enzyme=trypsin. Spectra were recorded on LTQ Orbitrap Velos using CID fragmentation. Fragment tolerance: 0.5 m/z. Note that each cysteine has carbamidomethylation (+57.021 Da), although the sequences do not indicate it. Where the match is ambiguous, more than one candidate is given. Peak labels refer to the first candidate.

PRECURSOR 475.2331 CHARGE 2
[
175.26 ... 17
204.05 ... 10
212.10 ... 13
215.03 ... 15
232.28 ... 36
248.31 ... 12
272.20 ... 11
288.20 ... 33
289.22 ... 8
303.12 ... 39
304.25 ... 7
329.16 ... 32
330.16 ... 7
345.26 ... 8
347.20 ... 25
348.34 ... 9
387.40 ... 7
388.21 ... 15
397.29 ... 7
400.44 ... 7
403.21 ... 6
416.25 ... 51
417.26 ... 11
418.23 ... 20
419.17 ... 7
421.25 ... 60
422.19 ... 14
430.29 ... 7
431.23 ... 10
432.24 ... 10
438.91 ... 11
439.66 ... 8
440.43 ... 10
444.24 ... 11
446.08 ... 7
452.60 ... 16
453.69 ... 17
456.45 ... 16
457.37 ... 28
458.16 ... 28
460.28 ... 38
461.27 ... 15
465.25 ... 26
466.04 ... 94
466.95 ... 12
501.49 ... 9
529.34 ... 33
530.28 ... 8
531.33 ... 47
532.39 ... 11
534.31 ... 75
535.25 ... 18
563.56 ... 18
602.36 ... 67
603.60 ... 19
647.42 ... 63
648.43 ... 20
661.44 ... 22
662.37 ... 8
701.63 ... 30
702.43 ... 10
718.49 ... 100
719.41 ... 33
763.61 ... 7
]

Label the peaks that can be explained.
421.25: y4, 534.31: y5 +I, 647.42: y6 +I, 718.49: y7 +A, 303.12: b3 +ACA, 416.25: b4 +I, 529.34: b5 +I, 347.20: y3-NH3, 403.21: y4-H2O, 204.05: a2 or y2, 466.04: prec-H2O^2, 417.26: b4 13C, 422.19: y4 13C, 530.28: b5 13C, 535.25: y5 13C, 648.43: y6 13C, 719.41: y7 13C

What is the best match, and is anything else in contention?
1) ACAIIGCGK: high